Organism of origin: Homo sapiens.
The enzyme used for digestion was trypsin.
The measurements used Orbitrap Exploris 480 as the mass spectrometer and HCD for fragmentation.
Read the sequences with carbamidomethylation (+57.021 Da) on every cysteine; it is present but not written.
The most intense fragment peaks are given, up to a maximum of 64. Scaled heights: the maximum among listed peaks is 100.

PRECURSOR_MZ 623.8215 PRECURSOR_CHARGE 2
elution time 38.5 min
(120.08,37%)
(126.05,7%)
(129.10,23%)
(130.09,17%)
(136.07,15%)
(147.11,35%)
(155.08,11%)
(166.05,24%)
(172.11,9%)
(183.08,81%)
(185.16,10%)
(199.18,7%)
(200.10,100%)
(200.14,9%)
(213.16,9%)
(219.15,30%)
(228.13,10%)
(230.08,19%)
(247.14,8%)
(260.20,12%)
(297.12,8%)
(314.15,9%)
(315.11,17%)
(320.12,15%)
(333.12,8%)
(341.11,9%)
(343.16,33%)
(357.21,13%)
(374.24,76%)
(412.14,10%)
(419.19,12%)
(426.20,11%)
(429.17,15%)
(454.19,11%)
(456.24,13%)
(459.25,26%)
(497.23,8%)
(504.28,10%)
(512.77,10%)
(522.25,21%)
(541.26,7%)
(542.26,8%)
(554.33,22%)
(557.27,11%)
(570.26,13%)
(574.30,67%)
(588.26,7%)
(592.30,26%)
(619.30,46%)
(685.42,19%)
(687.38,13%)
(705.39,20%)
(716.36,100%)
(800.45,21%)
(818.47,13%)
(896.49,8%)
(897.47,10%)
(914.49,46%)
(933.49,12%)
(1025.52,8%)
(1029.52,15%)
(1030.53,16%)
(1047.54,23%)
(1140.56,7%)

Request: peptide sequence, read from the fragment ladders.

Converting the precursor at m/z 623.8215 (2+) to neutral mass gives 1245.628 Da.

y series, read from the C-terminus, starting from water plus a proton (19.018):
y1 147.11: +128.09 = K
y2 260.20: +113.09 = L/I
y3 374.24: +114.04 = N
y ion 592.30: +218.06 = a mass that would fit A + M(+15.99), or M + S
y ion 705.39: +113.09 = L/I
y ion 818.47: +113.08 = L/I
y ion 933.49: +115.02 = D
y ion 1047.54: +114.05 = N
Difference between MH+ and the last y ion: 199.10 = a mass that would fit A + Q

Here is the b series, read from the N-terminus and starting from a proton (1.007):
b2 200.10: +199.09 = a mass that would fit A + Q
b3 314.15: +114.05 = N
b4 429.17: +115.02 = D
b5 542.26: +113.09 = L/I

Putting the steps together: {199.09}NDLL{218.06}NLK. This is not a full sequence. L stands for leucine or isoleucine, which have the same mass.

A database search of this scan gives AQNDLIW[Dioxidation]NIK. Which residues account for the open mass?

Gap 199.09 -> AQ (199.096)
Gap 218.06 -> W[Dioxidation] (218.069)
The peptide's calculated mass is 1245.635 Da.

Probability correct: 90%
Explained peaks:
| m/z | ion |
|---|---|
| 129.10 | y1-18 |
| 130.09 | y1-17 |
| 147.11 | y1 |
| 172.11 | a2 |
| 183.08 | b2-17 |
| 200.10 | b2 |
| 260.20 | y2 |
| 297.12 | b3-17 |
| 314.15 | b3 |
| 343.16 | int NDL |
| 357.21 | y3-17 |
| 374.24 | y3 |
| 412.14 | b4-17 |
| 429.17 | b4 |
| 456.24 | int NDLI |
| 542.26 | b5 |
| 574.30 | y4-18 |
| 592.30 | y4 |
| 705.39 | y5 |
| 818.47 | y6 |
| 933.49 | y7 |
| 1047.54 | y8 |